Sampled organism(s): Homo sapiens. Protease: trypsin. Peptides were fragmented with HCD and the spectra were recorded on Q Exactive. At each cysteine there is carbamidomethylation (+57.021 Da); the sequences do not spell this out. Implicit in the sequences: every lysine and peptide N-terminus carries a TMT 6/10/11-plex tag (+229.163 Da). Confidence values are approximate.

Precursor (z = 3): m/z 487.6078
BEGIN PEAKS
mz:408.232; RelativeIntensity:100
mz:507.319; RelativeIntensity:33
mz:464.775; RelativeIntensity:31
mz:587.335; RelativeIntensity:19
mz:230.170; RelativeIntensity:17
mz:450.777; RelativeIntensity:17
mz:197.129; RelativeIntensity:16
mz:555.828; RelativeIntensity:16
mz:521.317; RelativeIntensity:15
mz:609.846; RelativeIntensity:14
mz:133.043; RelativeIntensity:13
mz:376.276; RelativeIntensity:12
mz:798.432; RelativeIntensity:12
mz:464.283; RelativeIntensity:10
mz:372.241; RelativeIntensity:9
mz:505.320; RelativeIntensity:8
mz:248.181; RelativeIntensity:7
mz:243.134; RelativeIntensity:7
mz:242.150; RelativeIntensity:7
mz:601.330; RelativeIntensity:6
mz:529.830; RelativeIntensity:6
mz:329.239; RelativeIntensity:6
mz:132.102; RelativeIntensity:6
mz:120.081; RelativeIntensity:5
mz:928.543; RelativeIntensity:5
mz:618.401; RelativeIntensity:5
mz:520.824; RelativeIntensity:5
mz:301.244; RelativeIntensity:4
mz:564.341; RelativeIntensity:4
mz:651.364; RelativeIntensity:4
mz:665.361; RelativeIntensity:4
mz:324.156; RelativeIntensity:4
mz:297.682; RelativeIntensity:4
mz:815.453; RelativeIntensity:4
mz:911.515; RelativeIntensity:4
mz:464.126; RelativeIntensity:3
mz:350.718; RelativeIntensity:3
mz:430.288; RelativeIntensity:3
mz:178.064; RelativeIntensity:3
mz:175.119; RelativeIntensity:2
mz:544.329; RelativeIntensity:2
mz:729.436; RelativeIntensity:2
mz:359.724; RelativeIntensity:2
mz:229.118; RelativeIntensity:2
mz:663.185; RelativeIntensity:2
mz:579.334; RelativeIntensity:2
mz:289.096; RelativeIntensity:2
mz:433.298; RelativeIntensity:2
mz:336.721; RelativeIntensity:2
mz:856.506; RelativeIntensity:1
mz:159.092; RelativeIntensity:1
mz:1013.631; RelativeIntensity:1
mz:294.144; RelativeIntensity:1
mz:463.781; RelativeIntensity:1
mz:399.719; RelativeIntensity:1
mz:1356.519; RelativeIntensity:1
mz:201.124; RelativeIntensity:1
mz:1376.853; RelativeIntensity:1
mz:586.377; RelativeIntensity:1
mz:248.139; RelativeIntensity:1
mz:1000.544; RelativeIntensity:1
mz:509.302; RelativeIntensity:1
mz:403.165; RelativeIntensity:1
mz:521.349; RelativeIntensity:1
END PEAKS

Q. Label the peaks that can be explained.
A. 132.102 y1 | 133.043 imm(C(cam)) | 201.124 int DI-CO | 229.118 int DI | 230.170 intact tag | 242.150 y2-H2O | 243.134 y2-NH3 | 289.096 int CQ | 301.244 a1 | 329.239 b1 | 350.718 b4++ | 399.719 b5-NH3++ | 403.165 y3-NH3 | 408.232 b5++ | 430.288 b2 | 464.775 b6++ | 521.317 b7++ | 544.329 b3 | 601.330 b8++ | 665.361 b9++ | 798.432 b5-NH3 | 815.453 b5 | 911.515 b6-NH3 | 928.543 b6

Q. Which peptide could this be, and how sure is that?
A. VTNRDIICQI
Confidence in the match: 99%

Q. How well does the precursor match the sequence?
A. Computed m/z 487.6079, giving -0.3 ppm error.